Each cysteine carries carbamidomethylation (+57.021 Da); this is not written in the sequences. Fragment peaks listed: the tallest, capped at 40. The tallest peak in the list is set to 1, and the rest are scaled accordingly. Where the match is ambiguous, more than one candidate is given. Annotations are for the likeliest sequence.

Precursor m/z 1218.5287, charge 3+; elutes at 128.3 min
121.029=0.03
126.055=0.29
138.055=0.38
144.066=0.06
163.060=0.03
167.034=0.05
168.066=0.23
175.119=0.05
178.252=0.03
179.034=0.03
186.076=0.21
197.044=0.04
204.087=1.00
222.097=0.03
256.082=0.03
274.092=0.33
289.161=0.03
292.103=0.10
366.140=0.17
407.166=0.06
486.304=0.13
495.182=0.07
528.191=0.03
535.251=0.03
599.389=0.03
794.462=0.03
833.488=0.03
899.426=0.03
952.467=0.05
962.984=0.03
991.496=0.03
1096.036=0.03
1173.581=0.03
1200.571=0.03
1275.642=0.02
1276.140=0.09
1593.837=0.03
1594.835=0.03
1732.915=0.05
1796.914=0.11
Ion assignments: 175.119 [y1+] | 486.304 [y4+] | 599.389 [y5+] | 833.488 [y7+] | 138.055 [ox HexNAc fragment] | 144.066 [ox HexNAc fragment] | 168.066 [ox HexNAc-2H2O] | 186.076 [ox HexNAc-H2O] | 204.087 [ox HexNAc] | 274.092 [ox NeuAc-H2O] | 292.103 [ox NeuAc] | 366.140 [ox HexHexNAc] | 528.191 [ox Hex2HexNAc] | 1593.837 [Y0+] | 1796.914 [Y1+] | 1594.835 [Y0+ 13C]
Top hit: M[Oxidation]IEN[Glycan:HexNAc4Hex5Fuc1NeuAc1]GSLSFLPTLR
Confidence: 90%
Molecular formula: C149H245N23O79S
Precursor mass error: +1.7 ppm
Source protein: Biglycan (BGN, P21810)
Residues: 267-280
Taxon: Homo sapiens

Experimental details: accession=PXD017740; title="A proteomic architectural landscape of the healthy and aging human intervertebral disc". Sample origin: Homo sapiens. Pulverised disc tissue extracted with 4M GuHCl, ethanol precipitated, reduced/alkylated, trypsin/LysC digested, high-pH reversed-phase fractionated into 4 fractions; nanoLC C18 50 cm, Orbitrap Fusion Lumos, positive DDA, HCD, label-free MaxQuant LFQ. Conditions of this sample: material: intervertebral disc; extract: 4M guanidine hydrochloride extract, tryptic peptides; fraction: high pH reversed-phase fraction 2. Proteins were subjected to digestion with trypsin. Peptides were fragmented with HCD and the spectra were recorded on Orbitrap Fusion Lumos.